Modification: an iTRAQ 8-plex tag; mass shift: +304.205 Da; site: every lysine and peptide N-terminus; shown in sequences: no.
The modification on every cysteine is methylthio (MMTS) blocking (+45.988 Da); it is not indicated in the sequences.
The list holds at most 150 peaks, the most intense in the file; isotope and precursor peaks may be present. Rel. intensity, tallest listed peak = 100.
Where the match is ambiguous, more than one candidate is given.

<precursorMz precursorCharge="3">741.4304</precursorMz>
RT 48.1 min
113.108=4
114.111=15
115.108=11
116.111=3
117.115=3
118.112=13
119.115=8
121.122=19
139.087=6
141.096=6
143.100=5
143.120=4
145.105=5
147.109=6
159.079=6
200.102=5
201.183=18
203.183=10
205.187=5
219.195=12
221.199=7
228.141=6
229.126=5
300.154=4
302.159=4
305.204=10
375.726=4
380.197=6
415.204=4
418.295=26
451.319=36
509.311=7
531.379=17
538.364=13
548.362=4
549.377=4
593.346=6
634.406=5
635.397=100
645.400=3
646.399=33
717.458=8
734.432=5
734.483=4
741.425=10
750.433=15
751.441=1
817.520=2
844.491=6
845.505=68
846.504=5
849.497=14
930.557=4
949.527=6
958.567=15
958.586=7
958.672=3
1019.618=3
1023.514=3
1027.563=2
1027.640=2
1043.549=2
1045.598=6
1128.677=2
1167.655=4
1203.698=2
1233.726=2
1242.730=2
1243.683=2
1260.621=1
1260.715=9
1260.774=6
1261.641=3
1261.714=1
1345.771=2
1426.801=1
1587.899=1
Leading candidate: LLDAQLSTGGIVDPSK (very high)
Modifications: only the fixed ones; Molecular formula: C84[13C]14H168N24[15N]2O31; Theoretical neutral mass: 2221.2779 Da; Intensity explained: 63%; Bonds covered: 12 of 15; Protein's organism: Homo sapiens; Observed mass: 2221.269 Da
Annotated peaks:
113.108,reporter
114.111,reporter
115.108,reporter
116.111,reporter
117.115,reporter
118.112,reporter
119.115,reporter
121.122,reporter
200.102,internal-AQ
300.154,internal-LDA
375.726,y4 2+
418.295,b1
451.319,y1
531.379,b2
635.397,y3
646.399,b3
717.458,b4
750.433,y4
751.441,y4 isotope
845.505,b5
846.504,b5 isotope
849.497,y5
958.586,b6
1019.618,y7
1128.677,b8-H2O
1203.698,b9
1243.683,b10-NH3
1260.715,b10
1261.714,b10 isotope
1587.899,b13

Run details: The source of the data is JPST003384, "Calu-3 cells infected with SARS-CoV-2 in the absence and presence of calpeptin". Sample source (organism): Homo sapiens. Recorded for this sample: strain: Calu-3; material: cells. Proteins were digested with trypsin. Which instrument? TripleTOF 5600.